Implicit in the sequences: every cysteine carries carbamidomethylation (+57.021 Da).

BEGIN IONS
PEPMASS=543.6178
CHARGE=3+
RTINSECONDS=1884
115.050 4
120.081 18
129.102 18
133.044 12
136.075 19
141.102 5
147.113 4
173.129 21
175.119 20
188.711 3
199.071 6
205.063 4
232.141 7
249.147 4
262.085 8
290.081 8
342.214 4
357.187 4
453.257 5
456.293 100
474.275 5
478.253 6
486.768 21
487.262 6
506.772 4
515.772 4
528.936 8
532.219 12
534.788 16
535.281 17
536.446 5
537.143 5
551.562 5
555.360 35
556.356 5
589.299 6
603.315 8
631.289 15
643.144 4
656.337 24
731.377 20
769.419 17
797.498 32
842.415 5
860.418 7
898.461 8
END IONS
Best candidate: QRLEELEQEK[GG]GR
Conf.: 0.99
Elemental formula: C66H113N23O25; Calculated mass: 1627.8278 Da; Error: +2.3 ppm; Intensity explained: 24%; Taxon: Mus musculus
Fragment annotation: 175.119 [y1]; 232.141 [y2]; 357.187 [y5-H2O^2]; 474.275 [y3]; 478.253 [y7-H2O^2]; 487.262 [y7^2]; 603.315 [y4]; 656.337 [b5]; 731.377 [y5]; 769.419 [b6]; 842.415 [y6-H2O]; 860.418 [y6]; 898.461 [b7]

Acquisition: In terms of species, the sample is from Mus musculus. Conditions of this sample: material: macrophages; treatment: vehicle (PBS); extract: K-ε-GG ubiquitin remnant peptide enrichment. Digestion enzyme: trypsin. The instrument was Q Exactive, and the fragmentation method was HCD.